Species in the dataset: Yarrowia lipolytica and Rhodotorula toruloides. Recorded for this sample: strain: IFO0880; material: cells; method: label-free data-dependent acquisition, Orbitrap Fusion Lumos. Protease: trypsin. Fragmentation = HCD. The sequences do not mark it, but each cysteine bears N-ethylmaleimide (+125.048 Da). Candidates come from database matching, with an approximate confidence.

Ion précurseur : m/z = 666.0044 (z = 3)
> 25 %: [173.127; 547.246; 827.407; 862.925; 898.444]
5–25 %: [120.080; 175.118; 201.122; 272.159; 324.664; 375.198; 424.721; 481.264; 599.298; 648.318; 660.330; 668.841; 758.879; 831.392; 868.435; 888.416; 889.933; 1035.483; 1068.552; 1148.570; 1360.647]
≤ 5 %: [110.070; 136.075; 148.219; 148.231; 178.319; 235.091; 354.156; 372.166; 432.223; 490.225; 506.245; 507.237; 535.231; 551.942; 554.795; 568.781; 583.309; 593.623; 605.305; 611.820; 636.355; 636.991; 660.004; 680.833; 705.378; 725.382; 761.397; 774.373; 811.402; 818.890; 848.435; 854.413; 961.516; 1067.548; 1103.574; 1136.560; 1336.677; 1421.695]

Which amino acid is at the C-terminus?
Arginine (R).

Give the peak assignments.
175.118  y1 +R
375.198  y3 +AE
490.225  y4 +D
547.246  y5 +G
660.330  y6 +I
774.373  y7 +N
831.392  y8 +G
888.416  y9 +G
1035.483  y10 +F
1148.570  y11 +I
1360.647  y13 +PD
680.833  y13^2
758.879  y14^2 +R
827.407  y15^2 +H
862.925  y16^2 +A
898.444  y17^2 +A
599.298  y17^3
636.991  y18^3 +I
201.122  b2 +SI
272.159  b3 +A
636.355  b6 +AHR
848.435  b8 +PD
424.721  b8^2
961.516  b9 +I
481.264  b9^2
554.795  b10^2 +F
583.309  b11^2 +G
611.820  b12^2 +G
1336.677  b13 +N
668.841  b13^2
725.382  b14^2 +I
811.402  b16^2 +GD
818.890  y15-NH3^2
854.413  y16-NH3^2
889.933  y17-NH3^2
173.127  a2
660.004  precursor-H2O^3
506.245  int(HRPD)
110.070  immonium H
120.080  immonium F

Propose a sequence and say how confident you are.
SIAAHRPDIFGGNIGDAER
How sure: very high